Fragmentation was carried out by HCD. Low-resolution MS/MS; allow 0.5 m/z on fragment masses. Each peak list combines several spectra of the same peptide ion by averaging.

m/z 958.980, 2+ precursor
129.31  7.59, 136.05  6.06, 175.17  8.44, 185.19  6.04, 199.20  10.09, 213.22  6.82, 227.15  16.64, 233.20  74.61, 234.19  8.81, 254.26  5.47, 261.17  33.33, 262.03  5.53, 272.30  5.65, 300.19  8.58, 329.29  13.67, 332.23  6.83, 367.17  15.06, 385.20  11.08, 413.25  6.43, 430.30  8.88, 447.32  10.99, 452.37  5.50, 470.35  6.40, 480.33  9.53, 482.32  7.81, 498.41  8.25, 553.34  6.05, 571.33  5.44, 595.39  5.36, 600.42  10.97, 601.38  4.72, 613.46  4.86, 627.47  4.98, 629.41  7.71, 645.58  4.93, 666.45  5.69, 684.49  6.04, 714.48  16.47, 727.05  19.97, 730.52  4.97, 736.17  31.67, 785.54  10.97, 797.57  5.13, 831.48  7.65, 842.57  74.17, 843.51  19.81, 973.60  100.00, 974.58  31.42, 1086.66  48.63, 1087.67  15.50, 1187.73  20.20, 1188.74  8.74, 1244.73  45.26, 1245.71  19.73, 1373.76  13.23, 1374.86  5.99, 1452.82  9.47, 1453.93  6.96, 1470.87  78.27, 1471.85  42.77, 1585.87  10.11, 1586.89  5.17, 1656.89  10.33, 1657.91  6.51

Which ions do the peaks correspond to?
175.17 = y1 +R | 272.30 = y2 +P | 329.29 = y3 +G | 430.30 = y4 +T | 600.42 = y6 +GL | 714.48 = y7 +N | 785.54 = y8 +A | 842.57 = y9 +G | 973.60 = y10 +M | 1086.66 = y11 +I | 1187.73 = y12 +T | 1244.73 = y13 +G | 1373.76 = y14 +E | 1470.87 = y15 +P | 736.17 = y15++ | 1585.87 = y16 +D | 1656.89 = y17 +A | 261.17 = b2 +FI | 332.23 = b3 +A | 447.32 = b4 +D | 730.52 = b7 +PEG | 831.48 = b8 +T | 254.26 = y2-H2O | 413.25 = y4-NH3 | 1452.82 = y15-H2O | 727.05 = y15-H2O++ | 233.20 = a2 | 601.38 = y6 iso1 | 843.51 = y9 iso1 | 974.58 = y10 iso1 | 1087.67 = y11 iso1 | 1188.74 = y12 iso1 | 1245.71 = y13 iso1 | 1453.93 = y15-H2O iso1 | 1471.85 = y15 iso1 | 1586.89 = y16 iso1 | 1657.91 = y17 iso1

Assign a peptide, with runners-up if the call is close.
FIADPEGTIMGANGLTGPR
Certainty: almost certain

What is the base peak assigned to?
m/z 973.60 is labelled y10, which refers to the last 10 residues (MGANGLTGPR), charge 1+.

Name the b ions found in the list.
b2, b3, b4, b7 and b8.

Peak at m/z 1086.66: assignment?
m/z 1086.66 is identified as y11, representing the last 11 residues (IMGANGLTGPR), charge 1+.